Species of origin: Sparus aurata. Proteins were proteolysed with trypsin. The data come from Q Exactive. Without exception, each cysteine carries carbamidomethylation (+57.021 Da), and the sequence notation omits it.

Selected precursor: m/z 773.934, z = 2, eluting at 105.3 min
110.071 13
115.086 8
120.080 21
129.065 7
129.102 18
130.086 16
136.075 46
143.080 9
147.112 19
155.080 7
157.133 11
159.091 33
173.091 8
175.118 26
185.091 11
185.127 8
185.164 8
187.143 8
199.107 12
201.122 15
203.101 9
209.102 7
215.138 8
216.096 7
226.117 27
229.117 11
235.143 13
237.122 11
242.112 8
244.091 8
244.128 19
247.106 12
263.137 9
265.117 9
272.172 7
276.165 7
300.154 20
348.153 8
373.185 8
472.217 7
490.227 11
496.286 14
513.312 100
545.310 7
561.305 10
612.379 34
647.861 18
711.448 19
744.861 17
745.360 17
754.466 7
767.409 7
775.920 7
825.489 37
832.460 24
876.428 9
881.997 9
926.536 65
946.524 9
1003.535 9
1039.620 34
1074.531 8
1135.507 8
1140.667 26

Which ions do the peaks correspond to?
ion	m/z
y1	175.118
y4	513.312
y5	612.379
y6	711.448
y7	825.489
y8	926.536
y9	1039.620
y10	1140.667
b2	143.080
b3	244.128
y4-NH3	496.286
b3-H2O	226.117
b5-H2O	490.227
a2	115.086
int(AT-H2O)	155.080
int(AT)	173.091
int(TL-CO)	187.143
int(TL)	215.138
int(TN)	216.096
int(TY-CO)	237.122
int(TY-H2O)	247.106
int(TY)	265.117
immonium Y	136.075

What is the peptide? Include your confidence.
AATYTLTNVVPQIR (99%)

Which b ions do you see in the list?
b2 and b3.